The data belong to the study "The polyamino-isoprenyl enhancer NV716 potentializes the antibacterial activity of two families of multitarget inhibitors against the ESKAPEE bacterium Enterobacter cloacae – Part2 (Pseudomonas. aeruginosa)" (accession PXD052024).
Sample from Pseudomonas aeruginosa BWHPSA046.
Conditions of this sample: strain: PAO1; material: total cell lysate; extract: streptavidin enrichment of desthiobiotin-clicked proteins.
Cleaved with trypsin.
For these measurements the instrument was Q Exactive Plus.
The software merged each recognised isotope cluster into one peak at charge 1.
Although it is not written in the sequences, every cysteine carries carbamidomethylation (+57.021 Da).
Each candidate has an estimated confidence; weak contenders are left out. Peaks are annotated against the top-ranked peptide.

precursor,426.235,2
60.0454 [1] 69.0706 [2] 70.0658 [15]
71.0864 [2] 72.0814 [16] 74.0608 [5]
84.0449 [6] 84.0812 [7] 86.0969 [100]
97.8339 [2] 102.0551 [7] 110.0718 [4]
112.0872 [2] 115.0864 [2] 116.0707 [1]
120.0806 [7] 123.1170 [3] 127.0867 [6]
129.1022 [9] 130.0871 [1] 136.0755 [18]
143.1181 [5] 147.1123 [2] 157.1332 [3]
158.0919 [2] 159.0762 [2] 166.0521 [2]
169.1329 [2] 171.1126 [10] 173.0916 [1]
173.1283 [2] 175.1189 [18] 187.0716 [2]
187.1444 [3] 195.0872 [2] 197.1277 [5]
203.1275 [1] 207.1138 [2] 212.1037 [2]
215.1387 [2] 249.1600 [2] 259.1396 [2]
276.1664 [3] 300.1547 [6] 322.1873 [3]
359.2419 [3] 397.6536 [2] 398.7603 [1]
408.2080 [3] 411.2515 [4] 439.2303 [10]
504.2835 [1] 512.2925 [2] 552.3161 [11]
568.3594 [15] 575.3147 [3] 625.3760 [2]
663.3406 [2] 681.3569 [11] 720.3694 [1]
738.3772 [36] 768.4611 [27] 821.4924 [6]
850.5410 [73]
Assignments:
175.12  y(1)+ +R
276.17  y(2)+ +T
439.23  y(3)+ +Y
552.32  y(4)+ +L
681.36  y(5)+ +E
738.38  y(6)+ +G
171.11  b(2)+ +LG
300.15  b(3)+ +E
158.09  y(1)-NH3+
259.14  y(2)-NH3+
663.34  y(5)-H2O+
720.37  y(6)-H2O+
143.12  a(2)+
159.08  int GE-CO
187.07  int GE
74.06  Imm-T
84.04  Imm-E-H2O
86.10  Imm-L/I
102.06  Imm-E
112.09  Imm-R-NH3
136.08  Imm-Y
Candidates:
  LGELYTR (confident)
Modifications: none
Elemental formula: C38H62N10O12
Bond coverage: 6 of 6
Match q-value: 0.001
Neutral mass: 850.455 Da
Order not shown by the fragments: none